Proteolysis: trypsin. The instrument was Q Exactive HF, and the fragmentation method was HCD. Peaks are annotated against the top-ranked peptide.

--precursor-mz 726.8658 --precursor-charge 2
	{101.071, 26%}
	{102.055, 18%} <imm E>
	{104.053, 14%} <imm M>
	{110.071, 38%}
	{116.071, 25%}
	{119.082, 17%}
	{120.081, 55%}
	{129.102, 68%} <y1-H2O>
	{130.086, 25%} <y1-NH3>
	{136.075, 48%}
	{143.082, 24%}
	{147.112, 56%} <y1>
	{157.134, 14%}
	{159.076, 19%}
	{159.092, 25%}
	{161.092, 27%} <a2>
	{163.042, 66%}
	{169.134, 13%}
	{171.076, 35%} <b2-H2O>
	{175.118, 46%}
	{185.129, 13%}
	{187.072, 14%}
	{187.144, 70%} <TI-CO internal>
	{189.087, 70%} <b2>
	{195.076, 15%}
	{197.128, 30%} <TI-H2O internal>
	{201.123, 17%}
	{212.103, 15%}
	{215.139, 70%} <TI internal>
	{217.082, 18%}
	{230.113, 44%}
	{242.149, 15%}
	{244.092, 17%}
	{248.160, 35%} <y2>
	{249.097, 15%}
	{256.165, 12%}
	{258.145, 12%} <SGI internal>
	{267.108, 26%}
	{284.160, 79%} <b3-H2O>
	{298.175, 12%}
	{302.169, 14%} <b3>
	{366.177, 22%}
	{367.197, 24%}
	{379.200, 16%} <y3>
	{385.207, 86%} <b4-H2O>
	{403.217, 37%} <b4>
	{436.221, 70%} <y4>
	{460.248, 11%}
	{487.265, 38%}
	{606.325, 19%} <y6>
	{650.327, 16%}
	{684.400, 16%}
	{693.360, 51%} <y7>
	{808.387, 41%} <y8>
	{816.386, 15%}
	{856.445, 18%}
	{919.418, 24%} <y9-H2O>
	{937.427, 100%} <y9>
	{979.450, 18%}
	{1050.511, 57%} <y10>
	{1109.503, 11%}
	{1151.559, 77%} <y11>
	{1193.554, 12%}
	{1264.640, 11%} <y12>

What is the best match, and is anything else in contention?
STITIEDSGIGMTK - high, 99%

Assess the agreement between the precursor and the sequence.
Since the calculated m/z is 726.8662, the error works out to -0.5 ppm.

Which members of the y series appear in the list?
y1, y2, y3, y4, y6, y7, y8, y9, y10, y11 and y12.

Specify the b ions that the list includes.
b2, b3 and b4.

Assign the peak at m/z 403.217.
Ion: b4. m/z: 403.217. Corresponds to the first 4 residues (STIT), charge 1+.